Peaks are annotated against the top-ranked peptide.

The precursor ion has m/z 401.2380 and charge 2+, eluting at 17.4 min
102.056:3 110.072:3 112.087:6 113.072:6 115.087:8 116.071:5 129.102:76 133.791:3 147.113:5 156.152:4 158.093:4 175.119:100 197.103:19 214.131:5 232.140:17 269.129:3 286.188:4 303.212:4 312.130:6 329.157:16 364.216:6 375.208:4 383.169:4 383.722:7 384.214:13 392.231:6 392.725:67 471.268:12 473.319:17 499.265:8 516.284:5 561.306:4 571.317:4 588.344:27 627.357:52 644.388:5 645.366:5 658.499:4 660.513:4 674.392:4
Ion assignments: 112.087 is immonium R-NH3; 158.093 is y1-NH3+; 175.119 is y1+; 197.103 is b2-NH3+; 214.131 is b2+; 286.188 is y2-NH3+; 303.212 is y2+; 312.130 is b3-NH3+; 329.157 is b3+; 364.216 is y6-NH3++; 383.169 is b4-NH3+; 392.231 is precursor-H2O++; 392.725 is precursor-NH3++; 471.268 is a5+; 473.319 is y4+; 499.265 is b5+; 571.317 is y5-NH3+; 588.344 is y5+; 627.357 is b6+
Best match: GRDAVKR
Reliability: 95%
Modified residues: none
Calculated monoisotopic mass: 800.4617 Da
Bond coverage: 4 of 6
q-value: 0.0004
Protein's organism: Homo sapiens
Measured neutral mass: 800.461 Da
Residues whose order the peaks leave open: G1-R2, A4-V5

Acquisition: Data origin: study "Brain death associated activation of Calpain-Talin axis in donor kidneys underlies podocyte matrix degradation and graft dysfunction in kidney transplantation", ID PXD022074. The sample is from Homo sapiens. Recorded for this sample: run type: fraction series; material: kidney cortex biopsy, pooled; fraction: gel slice 05. Protein cleavage by trypsin. Instrument for these spectra: Q Exactive HF.